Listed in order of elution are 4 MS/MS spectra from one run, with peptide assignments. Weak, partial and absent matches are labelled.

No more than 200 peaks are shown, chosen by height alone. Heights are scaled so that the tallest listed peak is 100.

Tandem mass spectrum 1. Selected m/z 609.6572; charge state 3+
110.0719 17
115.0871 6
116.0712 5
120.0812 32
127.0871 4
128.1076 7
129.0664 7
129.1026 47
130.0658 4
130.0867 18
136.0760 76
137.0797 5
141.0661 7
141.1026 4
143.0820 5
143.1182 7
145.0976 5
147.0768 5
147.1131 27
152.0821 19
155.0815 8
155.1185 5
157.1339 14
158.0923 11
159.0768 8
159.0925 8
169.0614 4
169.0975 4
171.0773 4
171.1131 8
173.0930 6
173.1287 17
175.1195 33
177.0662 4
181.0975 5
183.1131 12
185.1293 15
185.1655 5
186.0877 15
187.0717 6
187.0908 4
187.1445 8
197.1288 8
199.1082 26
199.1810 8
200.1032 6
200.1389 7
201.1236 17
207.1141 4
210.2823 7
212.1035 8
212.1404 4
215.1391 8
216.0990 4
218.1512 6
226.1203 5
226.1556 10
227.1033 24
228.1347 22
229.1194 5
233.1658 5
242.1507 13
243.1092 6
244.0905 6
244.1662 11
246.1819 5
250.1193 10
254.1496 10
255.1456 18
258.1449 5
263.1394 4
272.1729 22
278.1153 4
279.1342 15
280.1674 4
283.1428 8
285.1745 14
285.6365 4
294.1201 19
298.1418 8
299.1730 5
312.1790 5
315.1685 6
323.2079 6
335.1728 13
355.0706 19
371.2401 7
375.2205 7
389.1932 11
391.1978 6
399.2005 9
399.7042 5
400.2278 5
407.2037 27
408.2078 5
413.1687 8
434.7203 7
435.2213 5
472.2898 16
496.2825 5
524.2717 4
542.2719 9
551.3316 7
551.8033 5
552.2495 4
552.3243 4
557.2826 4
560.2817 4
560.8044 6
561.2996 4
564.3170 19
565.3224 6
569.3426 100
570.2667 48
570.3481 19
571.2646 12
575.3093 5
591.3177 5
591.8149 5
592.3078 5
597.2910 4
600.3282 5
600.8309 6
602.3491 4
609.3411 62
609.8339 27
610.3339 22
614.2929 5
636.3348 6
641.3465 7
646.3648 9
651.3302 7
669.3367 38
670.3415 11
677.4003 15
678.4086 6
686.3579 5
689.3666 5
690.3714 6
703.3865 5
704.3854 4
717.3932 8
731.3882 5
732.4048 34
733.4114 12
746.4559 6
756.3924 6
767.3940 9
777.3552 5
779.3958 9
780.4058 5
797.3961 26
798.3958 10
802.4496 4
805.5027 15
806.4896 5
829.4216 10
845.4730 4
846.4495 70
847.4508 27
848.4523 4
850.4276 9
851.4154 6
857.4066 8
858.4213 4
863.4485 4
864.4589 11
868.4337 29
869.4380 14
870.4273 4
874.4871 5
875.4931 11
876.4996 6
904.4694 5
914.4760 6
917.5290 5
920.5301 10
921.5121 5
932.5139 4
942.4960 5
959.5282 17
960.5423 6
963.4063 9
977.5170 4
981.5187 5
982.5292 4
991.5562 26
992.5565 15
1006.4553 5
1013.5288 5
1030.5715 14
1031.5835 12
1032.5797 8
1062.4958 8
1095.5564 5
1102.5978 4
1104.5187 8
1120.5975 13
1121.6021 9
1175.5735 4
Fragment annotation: 175.1195 (y1+ +R); 272.1729 (y2+ +P); 371.2401 (y3+ +V); 472.2898 (y4+ +T); 569.3426 (y5+ +P); 285.1745 (y5++); 732.4048 (y6+ +Y); 846.4495 (y7+ +N); 959.5282 (y8+ +I); 1030.5715 (y9+ +A); 294.1201 (b2+ +(ac)-HN); 407.2037 (b3+ +I); 570.2667 (b4+ +Y); 285.6365 (b4++); 669.3367 (b5+ +V); 335.1728 (b5++); 797.3961 (b6+ +Q); 399.2005 (b6++); 868.4337 (b7+ +A); 434.7203 (b7++); 981.5187 (b8+ +I); 1095.5564 (b9+ +N); 158.0923 (y1-NH3+); 255.1456 (y2-NH3+); 228.1347 (y4-NH3++); 551.3316 (y5-H2O+); 829.4216 (y7-NH3+); 389.1932 (b3-H2O+); 651.3302 (b5-H2O+); 850.4276 (b7-H2O+); 152.0821 (a1+); 542.2719 (a4+); 641.3465 (a5+); 157.1339 (int(AI-CO)); 171.1131 (int(PT-CO)); 173.1287 (int(TV-CO)); 181.0975 (int(PT-H2O)); 183.1131 (int(TV-H2O)); 185.1293 (int(AI)); 197.1288 (int(VP)); 199.1082 (int(PT)); 200.1032 (int(QA)); 201.1236 (int(TV)); 250.1193 (int(NY-CO)); 263.1394 (int(YV)); 278.1153 (int(NY)); 299.1730 (int(VQA)); 391.1978 (int(NIY)); 110.0719 (imm(H)); 136.0760 (imm(Y)); 137.0797 (imm(Y) isotope); 399.7042 (b6++ isotope); 408.2078 (b3+ isotope); 435.2213 (b7++ isotope); 570.3481 (y5+ isotope); 571.2646 (b4+ isotope); 670.3415 (b5+ isotope); 733.4114 (y6+ isotope); 798.3958 (b6+ isotope); 847.4508 (y7+ isotope); 848.4523 (y7+ 2nd isotope); 869.4380 (b7+ isotope); 982.5292 (b8+ isotope); 1031.5835 (y9+ isotope); 1032.5797 (y9+ 2nd isotope)
Assignment: (ac)-HNIYVQAINYPTVPR
How sure: moderate, 80%
Alternatives: another sequence or form, very low, 20%

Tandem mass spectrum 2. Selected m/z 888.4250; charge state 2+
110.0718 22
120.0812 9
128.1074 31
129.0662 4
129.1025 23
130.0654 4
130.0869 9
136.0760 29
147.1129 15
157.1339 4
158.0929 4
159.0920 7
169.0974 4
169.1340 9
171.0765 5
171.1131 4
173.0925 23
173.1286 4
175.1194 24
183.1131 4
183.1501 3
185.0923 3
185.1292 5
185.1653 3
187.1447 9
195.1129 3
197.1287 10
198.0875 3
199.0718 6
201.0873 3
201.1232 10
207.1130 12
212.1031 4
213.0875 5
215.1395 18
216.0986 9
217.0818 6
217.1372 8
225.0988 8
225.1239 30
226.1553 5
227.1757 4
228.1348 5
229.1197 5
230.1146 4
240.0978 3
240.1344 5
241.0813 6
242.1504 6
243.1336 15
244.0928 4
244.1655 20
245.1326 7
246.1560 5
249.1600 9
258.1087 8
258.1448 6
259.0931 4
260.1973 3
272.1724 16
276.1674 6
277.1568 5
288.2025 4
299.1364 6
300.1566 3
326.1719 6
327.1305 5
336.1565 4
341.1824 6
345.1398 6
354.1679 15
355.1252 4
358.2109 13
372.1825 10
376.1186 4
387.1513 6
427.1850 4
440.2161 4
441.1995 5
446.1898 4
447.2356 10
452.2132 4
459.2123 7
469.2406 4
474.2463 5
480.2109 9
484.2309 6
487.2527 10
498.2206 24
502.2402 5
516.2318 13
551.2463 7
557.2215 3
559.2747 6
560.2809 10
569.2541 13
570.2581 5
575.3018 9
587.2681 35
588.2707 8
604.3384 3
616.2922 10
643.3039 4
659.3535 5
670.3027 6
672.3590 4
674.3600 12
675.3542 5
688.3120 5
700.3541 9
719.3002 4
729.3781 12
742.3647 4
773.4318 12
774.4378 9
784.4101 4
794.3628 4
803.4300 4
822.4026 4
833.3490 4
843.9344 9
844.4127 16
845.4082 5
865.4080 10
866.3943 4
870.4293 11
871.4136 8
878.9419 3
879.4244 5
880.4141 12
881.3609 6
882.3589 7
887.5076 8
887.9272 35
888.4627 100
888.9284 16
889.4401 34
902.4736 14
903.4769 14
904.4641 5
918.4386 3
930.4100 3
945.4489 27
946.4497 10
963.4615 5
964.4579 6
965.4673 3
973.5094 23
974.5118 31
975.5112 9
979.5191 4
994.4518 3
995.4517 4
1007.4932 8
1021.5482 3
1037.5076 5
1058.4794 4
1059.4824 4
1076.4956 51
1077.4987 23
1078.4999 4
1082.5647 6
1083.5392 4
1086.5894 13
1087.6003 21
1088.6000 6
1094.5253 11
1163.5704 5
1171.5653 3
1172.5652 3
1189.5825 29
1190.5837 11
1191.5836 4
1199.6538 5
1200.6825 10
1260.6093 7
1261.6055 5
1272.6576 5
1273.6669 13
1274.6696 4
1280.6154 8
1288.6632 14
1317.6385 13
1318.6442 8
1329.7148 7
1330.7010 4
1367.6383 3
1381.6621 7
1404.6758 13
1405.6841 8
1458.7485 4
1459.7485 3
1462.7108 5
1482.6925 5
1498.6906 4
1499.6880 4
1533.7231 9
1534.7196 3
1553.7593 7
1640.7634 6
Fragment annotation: 147.1129 (y1+ +K); 244.1655 (y2+ +P); 358.2109 (y3+ +N); 487.2527 (y4+ +E); 616.2922 (y5+ +E); 729.3781 (y6+ +L); 844.4127 (y7+ +D); 945.4489 (y8+ +T); 1076.4956 (y9+ +M); 1189.5825 (y10+ +I); 1260.6093 (y11+ +A); 1317.6385 (y12+ +G); 1404.6758 (y13+ +S); 1533.7231 (y14+ +E); 243.1336 (b2+ +(ac)-LS); 372.1825 (b3+ +E); 459.2123 (b4+ +S); 516.2318 (b5+ +G); 587.2681 (b6+ +A); 700.3541 (b7+ +I); 129.1025 (y1-H2O+); 130.0869 (y1-NH3+); 226.1553 (y2-H2O+); 341.1824 (y3-NH3+); 469.2406 (y4-H2O+); 1058.4794 (y9-H2O+); 1171.5653 (y10-H2O+); 225.1239 (b2-H2O+); 354.1679 (b3-H2O+); 441.1995 (b4-H2O+); 498.2206 (b5-H2O+); 569.2541 (b6-H2O+); 128.1074 (a1+); 215.1395 (a2+); 559.2747 (a6+); 672.3590 (a7+); 879.4244 (parent-H2O++); 129.0662 (int(GA)); 157.1339 (int(AI-CO)); 185.1292 (int(AI)); 198.0875 (int(SGA-H2O)); 199.0718 (int(SE-H2O)); 201.1232 (int(DL-CO)); 212.1031 (int(NP)); 216.0986 (int(SGA)); 217.0818 (int(SE)); 217.1372 (int(IM-CO)); 229.1197 (int(DL)); 241.0813 (int(EE-H2O)); 242.1504 (int(GAI)); 244.0928 (int(EN)); 245.1326 (int(IM)); 259.0931 (int(EE)); 345.1398 (int(ESGA)); 570.2581 (b6-H2O+ isotope); 588.2707 (b6+ isotope); 946.4497 (y8+ isotope); 1059.4824 (y9-H2O+ isotope); 1077.4987 (y9+ isotope); 1078.4999 (y9+ 2nd isotope); 1172.5652 (y10-H2O+ isotope); 1190.5837 (y10+ isotope); 1191.5836 (y10+ 2nd isotope); 1261.6055 (y11+ isotope); 1318.6442 (y12+ isotope); 1405.6841 (y13+ isotope); 1534.7196 (y14+ isotope)
Assignment: (ac)-LSESGAIMTDLEENPK
How sure: moderate, 80%
Alternatives: another sequence or form, very low, 20%

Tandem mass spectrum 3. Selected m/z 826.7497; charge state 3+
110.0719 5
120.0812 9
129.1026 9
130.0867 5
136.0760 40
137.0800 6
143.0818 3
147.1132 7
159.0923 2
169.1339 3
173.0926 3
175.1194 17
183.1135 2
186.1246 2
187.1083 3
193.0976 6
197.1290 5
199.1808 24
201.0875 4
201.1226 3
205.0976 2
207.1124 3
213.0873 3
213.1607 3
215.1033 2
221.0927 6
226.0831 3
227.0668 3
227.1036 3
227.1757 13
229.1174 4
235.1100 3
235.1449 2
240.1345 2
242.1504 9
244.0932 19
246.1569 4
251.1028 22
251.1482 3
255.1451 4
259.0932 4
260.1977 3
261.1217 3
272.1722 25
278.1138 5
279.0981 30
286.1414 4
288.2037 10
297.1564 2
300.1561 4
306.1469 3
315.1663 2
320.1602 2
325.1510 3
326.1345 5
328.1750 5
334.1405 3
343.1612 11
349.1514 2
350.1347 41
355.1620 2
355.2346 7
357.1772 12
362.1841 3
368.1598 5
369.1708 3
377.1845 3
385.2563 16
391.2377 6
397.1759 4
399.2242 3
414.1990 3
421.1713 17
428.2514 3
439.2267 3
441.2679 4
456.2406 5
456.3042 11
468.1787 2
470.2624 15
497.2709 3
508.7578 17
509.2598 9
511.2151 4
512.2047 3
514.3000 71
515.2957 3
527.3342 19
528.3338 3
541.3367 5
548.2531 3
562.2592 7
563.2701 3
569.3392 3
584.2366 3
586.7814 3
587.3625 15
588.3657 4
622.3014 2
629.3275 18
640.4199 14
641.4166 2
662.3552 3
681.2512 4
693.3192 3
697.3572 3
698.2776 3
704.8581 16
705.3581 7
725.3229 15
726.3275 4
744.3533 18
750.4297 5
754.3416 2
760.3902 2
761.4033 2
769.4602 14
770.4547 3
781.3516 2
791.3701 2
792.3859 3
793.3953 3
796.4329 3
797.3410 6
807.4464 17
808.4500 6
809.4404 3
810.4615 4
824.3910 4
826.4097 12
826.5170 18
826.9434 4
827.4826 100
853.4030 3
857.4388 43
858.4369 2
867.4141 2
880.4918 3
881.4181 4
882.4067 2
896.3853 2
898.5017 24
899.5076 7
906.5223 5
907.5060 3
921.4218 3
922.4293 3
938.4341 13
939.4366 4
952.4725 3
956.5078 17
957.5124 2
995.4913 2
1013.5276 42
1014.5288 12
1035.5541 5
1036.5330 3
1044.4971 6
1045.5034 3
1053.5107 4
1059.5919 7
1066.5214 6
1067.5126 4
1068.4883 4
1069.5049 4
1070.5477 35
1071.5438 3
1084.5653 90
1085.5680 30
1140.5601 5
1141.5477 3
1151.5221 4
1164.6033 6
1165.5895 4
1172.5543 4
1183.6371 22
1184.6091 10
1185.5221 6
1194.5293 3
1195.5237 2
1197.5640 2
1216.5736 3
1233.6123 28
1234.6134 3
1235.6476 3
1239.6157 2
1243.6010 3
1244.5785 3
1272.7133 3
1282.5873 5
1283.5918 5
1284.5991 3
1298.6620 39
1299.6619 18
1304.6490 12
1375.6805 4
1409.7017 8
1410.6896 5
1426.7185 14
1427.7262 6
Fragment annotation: 147.1132 (y1+ +K); 260.1977 (y2+ +I); 391.2377 (y3+ +M); 587.3625 (y5+ +PV); 750.4297 (y6+ +Y); 807.4464 (y7+ +G); 906.5223 (y8+ +V); 1035.5541 (y9+ +E); 1164.6033 (y10+ +E); 1235.6476 (y11+ +A); 221.0927 (b2+ +GY); 320.1602 (b3+ +V); 662.3552 (b6+ +KDV); 1044.4971 (b10+); 1172.5543 (b11+ +Q); 586.7814 (b11++); 1243.6010 (b12+ +A); 622.3014 (b12++); 129.1026 (y1-H2O+); 130.0867 (y1-NH3+); 193.0976 (a2+); 1239.6157 (parent++); 136.0760 (imm(Y)); 137.0800 (imm(Y) isotope); 588.3657 (y5+ isotope); 808.4500 (y7+ isotope); 1045.5034 (b10+ isotope)
Assignment: GYVKDVD(-h2o)DGLQAAEEVGYPVMIK
How sure: very low, 10%
Alternatives: GYVKDVDD(-h2o)GLQAAEEVGYPVMIK, very low, 10%; GYVKD(-h2o)VDDGLQAAEEVGYPVMIK, very low, 10%; another sequence or form, moderate, 70%
Too few site-determining ions to place the modification firmly.

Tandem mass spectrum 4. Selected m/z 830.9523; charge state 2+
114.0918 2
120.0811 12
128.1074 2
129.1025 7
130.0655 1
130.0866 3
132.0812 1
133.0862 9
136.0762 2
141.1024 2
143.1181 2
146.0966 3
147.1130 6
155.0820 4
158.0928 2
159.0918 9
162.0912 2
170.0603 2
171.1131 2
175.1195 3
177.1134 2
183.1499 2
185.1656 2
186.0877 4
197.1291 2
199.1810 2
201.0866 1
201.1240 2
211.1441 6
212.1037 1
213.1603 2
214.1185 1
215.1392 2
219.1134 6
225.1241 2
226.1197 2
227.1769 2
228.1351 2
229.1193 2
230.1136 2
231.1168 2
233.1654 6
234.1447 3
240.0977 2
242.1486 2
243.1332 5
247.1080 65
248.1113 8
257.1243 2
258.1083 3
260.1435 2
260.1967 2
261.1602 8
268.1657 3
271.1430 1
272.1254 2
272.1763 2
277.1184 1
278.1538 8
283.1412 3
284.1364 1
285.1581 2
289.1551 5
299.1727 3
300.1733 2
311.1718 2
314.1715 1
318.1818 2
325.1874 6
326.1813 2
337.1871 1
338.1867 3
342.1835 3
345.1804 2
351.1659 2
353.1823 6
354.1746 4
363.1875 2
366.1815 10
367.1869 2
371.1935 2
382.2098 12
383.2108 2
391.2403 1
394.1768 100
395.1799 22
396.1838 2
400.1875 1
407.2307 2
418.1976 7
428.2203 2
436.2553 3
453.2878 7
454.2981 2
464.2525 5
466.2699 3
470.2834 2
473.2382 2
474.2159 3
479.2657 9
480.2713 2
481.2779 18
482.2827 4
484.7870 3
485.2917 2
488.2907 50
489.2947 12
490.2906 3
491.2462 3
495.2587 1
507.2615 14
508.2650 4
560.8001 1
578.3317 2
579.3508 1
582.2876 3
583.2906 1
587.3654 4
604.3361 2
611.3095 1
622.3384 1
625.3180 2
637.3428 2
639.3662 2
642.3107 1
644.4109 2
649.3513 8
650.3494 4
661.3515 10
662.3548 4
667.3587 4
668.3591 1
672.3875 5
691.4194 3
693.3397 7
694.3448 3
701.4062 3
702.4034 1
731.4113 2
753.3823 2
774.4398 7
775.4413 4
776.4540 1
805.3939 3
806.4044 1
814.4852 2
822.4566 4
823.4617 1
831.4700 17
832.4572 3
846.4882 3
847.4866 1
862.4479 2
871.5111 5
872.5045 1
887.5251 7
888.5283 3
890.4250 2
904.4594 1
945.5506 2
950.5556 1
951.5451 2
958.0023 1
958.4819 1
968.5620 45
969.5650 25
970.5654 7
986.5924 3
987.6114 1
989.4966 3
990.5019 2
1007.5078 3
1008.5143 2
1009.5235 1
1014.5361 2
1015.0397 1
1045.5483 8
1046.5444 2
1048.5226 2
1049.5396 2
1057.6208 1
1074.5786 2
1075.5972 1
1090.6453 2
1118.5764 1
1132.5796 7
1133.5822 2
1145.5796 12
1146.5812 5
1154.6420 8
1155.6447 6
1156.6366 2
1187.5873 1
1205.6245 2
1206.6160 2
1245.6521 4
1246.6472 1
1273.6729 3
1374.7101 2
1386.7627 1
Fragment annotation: 147.1130 (y1+ +K); 278.1538 (y2+ +M); 391.2403 (y3+ +L); 488.2907 (y4+ +P); 587.3654 (y5+ +V); 701.4062 (y6+ +N); 814.4852 (y7+ +L); 871.5111 (y8+ +G); 436.2553 (y8++); 968.5620 (y9+ +P); 484.7870 (y9++); 1154.6420 (y10+ +W); 247.1080 (b2+ +(+26)-YG); 394.1768 (b3+ +F); 507.2615 (b4+ +L); 693.3397 (b5+ +W); 129.1025 (y1-H2O+); 130.0866 (y1-NH3+); 260.1435 (y2-H2O+); 470.2834 (y4-H2O+); 162.0912 (a1+); 219.1134 (a2+); 366.1815 (a3+); 479.2657 (a4+); 143.1181 (int(GL-CO)); 155.0820 (int(PG)); 171.1131 (int(GL)); 183.1499 (int(PL-CO)); 197.1291 (int(VP)); 211.1441 (int(PL)); 214.1185 (int(NV)); 228.1351 (int(LN)); 233.1654 (int(FL-CO)); 261.1602 (int(FL)); 268.1657 (int(PGL)); 272.1763 (int(LW-CO)); 285.1581 (int(GLN)); 300.1733 (int(LW)); 311.1718 (int(NVP)); 318.1818 (int(GFL)); 342.1835 (int(PLM)); 382.2098 (int(PGLN)); 481.2779 (int(PGLNV)); 578.3317 (int(PGLNVP)); 120.0811 (imm(F)); 136.0762 (imm(Y)); 159.0918 (imm(W)); 248.1113 (b2+ isotope); 367.1869 (a3+ isotope); 383.2108 (int(PGLN) isotope); 395.1799 (b3+ isotope); 396.1838 (b3+ 2nd isotope); 480.2713 (a4+ isotope); 482.2827 (int(PGLNV) isotope); 485.2917 (y9++ isotope); 489.2947 (y4+ isotope); 508.2650 (b4+ isotope); 694.3448 (b5+ isotope); 702.4034 (y6+ isotope); 969.5650 (y9+ isotope); 970.5654 (y9+ 2nd isotope); 1155.6447 (y10+ isotope)
Assignment: (+26)-YGFLWPGLNVPLMK
How sure: high, 90%
Alternatives: none
Residues whose order the peaks leave open: Y1-G2

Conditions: This sample is of Homo sapiens origin. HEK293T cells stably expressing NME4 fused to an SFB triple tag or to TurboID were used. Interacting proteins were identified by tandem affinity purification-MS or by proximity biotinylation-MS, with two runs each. Sample details: strain: HEK293T; material: cells; treatment: bait: NME4. Protein cleavage by trypsin. Data were collected with HCD fragmentation on Q Exactive HF.